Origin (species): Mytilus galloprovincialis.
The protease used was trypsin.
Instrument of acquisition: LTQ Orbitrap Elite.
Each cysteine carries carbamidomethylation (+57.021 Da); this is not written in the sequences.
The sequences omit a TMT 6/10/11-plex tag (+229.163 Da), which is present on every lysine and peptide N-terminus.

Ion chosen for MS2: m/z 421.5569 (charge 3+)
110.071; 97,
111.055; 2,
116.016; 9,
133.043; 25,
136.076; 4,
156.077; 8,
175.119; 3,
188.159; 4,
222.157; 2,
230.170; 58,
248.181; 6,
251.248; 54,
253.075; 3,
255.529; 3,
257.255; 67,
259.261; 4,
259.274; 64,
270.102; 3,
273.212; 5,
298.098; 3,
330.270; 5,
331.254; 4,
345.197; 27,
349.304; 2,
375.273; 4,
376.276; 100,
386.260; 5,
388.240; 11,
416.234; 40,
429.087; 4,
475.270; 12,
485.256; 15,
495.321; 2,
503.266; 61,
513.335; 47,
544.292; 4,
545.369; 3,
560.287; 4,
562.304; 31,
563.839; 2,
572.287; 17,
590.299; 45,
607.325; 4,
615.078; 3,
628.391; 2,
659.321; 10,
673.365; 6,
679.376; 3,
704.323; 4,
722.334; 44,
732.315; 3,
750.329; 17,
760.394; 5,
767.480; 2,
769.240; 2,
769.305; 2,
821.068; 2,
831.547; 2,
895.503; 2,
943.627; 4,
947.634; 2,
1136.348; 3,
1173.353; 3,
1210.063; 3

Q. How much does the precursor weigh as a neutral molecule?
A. Using (m/z − 1.00728) × 3, the mass is 1261.649 Da.

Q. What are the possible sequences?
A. DASSCHK, 99%

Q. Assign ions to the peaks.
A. 376.28 = y(1), 513.34 = y(2), 673.37 = y(3), 760.39 = y(4), 345.20 = b(1), 416.23 = b(2), 503.27 = b(3), 590.30 = b(4), 750.33 = b(5), 495.32 = y(2)-H2O, 485.26 = b(3)-H2O, 572.29 = b(4)-H2O, 732.32 = b(5)-H2O, 388.24 = a(2), 475.27 = a(3), 562.30 = a(4), 722.33 = a(5), 270.10 = int. CH-CO, 298.10 = int. CH, 110.07 = immonium H, 133.04 = immonium C(cam), 230.17 = whole tag

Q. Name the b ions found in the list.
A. b1, b2, b3, b4 and b5.